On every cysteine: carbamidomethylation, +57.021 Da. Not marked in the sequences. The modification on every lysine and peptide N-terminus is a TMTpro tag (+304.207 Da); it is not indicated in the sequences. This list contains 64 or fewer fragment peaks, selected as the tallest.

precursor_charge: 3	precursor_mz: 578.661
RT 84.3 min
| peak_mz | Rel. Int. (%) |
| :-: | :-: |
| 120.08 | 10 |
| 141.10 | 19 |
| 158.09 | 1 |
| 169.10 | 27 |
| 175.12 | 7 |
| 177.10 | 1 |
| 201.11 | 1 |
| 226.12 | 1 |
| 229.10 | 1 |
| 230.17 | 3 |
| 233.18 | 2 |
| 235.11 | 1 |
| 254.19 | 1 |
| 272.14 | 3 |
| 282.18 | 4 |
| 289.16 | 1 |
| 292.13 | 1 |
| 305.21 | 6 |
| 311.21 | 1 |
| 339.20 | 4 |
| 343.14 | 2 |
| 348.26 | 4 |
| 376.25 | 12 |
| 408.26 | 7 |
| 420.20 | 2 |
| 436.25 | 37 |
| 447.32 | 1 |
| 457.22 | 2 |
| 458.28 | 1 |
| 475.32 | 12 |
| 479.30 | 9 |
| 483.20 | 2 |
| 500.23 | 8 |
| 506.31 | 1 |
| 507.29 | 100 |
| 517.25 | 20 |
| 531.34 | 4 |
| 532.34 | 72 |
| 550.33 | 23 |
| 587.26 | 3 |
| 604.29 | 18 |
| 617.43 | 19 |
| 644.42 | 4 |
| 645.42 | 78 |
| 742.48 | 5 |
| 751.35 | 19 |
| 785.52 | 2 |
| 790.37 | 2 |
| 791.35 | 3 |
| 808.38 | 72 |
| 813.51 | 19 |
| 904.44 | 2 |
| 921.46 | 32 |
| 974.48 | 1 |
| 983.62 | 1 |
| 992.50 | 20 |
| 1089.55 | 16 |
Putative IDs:
- AVGIPALGFSPMNR, probability 0.99
Modifications: only the fixed ones
Chemical formula: C72[13C]7H129N19[15N]2O20S
Calculated monoisotopic mass: 1732.9619 Da
Bonds covered: 13 of 13
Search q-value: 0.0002
Neutral mass: 1732.961 Da
Explained peaks:
| m/z | ion |
|---|---|
| 120.08 | F immonium |
| 141.10 | int. PA-28 |
| 158.09 | y1-17 |
| 169.10 | int. PA |
| 175.12 | y1 |
| 201.11 | int. PM-28 |
| 229.10 | int. PM |
| 235.11 | int. FS |
| 272.14 | y2-17 |
| 282.18 | int. IPA |
| 289.16 | y2 |
| 292.13 | int. GFS |
| 305.21 | tag ion |
| 339.20 | int. GIPA |
| 343.14 | int. PMN |
| 348.26 | a1 |
| 376.25 | b1 |
| 420.20 | y3 |
| 447.32 | a2 |
| 475.32 | b2 |
| 500.23 | y4-17 |
| 517.25 | y4 |
| 532.34 | b3 |
| 587.26 | y5-17 |
| 604.29 | y5 |
| 617.43 | a4 |
| 645.42 | b4 |
| 742.48 | b5 |
| 751.35 | y6 |
| 785.52 | a6 |
| 790.37 | y7-18 |
| 791.35 | y7-17 |
| 808.38 | y7 |
| 813.51 | b6 |
| 904.44 | y8-17 |
| 921.46 | y8 |
| 974.48 | y9-18 |
| 983.62 | b8 |
| 992.50 | y9 |
| 1089.55 | y10 |

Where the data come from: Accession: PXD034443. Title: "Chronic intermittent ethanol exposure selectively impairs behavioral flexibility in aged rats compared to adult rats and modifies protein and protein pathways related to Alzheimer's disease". The sample material stems from Rattus norvegicus. Conditions of this sample: material: hippocampus; time: aged (70 weeks old at start); tmt mix: ethanol gavage and water gavage rats; fraction: 20. Proteins were cut into peptides with trypsin. Spectra were acquired on Q Exactive HF.